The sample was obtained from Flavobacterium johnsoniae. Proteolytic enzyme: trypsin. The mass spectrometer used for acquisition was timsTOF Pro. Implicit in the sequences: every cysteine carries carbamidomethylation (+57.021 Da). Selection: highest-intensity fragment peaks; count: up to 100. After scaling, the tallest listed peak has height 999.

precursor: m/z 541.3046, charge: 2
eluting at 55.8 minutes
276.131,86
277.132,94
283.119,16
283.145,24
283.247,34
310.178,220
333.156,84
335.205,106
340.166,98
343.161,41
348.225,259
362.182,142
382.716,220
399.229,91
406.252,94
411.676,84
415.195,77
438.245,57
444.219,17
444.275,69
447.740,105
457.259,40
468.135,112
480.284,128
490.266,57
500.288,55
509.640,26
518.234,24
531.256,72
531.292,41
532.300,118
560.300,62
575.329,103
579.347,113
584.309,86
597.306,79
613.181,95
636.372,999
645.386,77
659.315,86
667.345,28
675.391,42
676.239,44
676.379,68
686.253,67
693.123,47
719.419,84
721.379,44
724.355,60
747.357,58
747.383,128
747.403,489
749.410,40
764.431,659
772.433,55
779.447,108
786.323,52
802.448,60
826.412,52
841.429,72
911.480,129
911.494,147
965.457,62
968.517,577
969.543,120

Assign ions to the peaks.
y2 +YK 310.178
y4 +AV 480.284
y5 +V 579.347
y6 +G 636.372
y7 +Q 764.431
y7^2 382.716
y8 +F 911.494
y9 +G 968.517
b8 772.433
y7-17 747.403
y8-17^2 447.740
b6-18 584.309
precursor-18^2 532.300
internal FQ 276.131
internal GFQ 333.156

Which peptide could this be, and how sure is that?
LGFQGVAVYK (prob. 99%)

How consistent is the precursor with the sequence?
Error -2.0 ppm vs. calculated m/z 541.3057.

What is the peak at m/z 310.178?
m/z 310.178 represents y2, namely the last 2 residues (YK), charge 1+.